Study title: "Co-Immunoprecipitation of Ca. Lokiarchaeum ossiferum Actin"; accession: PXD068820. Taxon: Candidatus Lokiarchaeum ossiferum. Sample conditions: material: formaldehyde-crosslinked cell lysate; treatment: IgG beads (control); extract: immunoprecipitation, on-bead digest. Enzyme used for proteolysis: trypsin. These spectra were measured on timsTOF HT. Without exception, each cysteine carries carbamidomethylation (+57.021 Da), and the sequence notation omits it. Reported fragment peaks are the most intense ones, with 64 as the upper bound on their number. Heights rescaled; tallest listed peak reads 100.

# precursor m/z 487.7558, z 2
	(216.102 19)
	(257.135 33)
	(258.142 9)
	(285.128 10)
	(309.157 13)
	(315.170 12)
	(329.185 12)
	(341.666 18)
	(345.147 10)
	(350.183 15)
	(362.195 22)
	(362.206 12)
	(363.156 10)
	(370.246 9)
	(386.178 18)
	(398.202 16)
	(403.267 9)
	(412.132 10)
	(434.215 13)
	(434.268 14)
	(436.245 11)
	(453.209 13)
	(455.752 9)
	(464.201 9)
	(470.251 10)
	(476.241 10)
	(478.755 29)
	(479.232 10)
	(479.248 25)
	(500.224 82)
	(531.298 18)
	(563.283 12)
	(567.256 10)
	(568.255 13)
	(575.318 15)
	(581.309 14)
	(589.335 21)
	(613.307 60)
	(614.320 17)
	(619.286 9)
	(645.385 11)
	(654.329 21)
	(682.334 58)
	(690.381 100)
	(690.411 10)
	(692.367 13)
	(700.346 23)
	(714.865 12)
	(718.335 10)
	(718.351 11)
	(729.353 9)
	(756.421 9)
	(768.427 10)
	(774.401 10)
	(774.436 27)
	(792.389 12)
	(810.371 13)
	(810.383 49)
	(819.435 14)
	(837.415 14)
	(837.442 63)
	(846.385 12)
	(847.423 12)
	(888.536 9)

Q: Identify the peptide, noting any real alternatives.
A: HFTNLSQK
Posterior probability: 0.99
Other candidates: -

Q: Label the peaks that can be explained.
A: [(362.206, "y3"), (589.335, "y5"), (690.381, "y6"), (837.442, "y7"), (386.178, "b3"), (500.224, "b4"), (613.307, "b5"), (700.346, "b6"), (258.142, "y2-NH3"), (819.435, "y7-H2O"), (682.334, "b6-H2O"), (341.666, "b6-H2O(2+)"), (810.383, "b7-H2O"), (257.135, "a2"), (478.755, "parent-H2O(2+)"), (479.248, "parent-NH3(2+)"), (329.185, "int TNL")]

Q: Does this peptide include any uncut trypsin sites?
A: Missed cleavages: none.